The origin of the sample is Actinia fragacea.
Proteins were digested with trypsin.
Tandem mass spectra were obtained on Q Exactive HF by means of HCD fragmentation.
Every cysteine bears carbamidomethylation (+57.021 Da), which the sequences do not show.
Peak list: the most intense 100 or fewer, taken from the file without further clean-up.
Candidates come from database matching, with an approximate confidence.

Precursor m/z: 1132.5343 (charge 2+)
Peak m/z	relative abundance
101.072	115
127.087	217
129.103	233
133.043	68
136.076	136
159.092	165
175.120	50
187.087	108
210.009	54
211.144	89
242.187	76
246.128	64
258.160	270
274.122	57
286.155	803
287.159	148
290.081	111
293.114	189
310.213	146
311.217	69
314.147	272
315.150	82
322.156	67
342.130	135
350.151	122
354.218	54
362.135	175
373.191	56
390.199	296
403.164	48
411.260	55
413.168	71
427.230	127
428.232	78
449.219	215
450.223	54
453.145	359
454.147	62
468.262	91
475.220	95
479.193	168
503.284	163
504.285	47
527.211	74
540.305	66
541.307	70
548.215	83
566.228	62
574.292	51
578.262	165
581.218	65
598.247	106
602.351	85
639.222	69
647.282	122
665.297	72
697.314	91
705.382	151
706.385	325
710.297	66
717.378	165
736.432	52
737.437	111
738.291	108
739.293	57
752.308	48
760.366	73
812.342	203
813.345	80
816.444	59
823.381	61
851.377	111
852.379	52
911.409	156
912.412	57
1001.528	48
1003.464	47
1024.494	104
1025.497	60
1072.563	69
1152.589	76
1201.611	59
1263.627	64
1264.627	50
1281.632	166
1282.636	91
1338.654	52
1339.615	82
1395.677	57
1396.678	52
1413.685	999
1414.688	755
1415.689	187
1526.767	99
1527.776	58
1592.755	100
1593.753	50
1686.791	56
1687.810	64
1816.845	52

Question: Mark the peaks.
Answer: y4 (390.199) | y5 (503.284) | y6 (602.351) | y7 (717.378) | y8 (816.444) | y10 (1001.528) | y11 (1072.563) | y12 (1201.611) | y14 (1413.685) | y15 (1526.767) | y16 (1686.791) | b2 (286.155) | b3 (449.219) | b4 (578.262) | b5 (738.291) | b6 (851.377) | y14-H2O (1395.677) | a2 (258.160) | a5 (710.297) | a6 (823.381) | internal PDE (342.130) | internal ECI (403.164) | internal PDEA (413.168) | internal YEC (453.145) | internal WYE (479.193) | internal PDEAN (527.211) | internal YECI (566.228) | internal PDEANA (598.247) | internal WYEC (639.222) | imm C(cam) (133.043) | imm Y (136.076) | imm W (159.092) | b2 13C (287.159) | b3 13C (450.223) | internal YEC 13C (454.147) | y5 13C (504.285) | b5 13C (739.293) | b6 13C (852.379) | y14-H2O 13C (1396.678) | y14 13C (1414.688) | y14 13C2 (1415.689) | y15 13C (1527.776)

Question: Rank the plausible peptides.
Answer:
* VWYECIPDEANAVDVLKEGG: firm

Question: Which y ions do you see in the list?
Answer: y4, y5, y6, y7, y8, y10, y11, y12, y14, y15 and y16.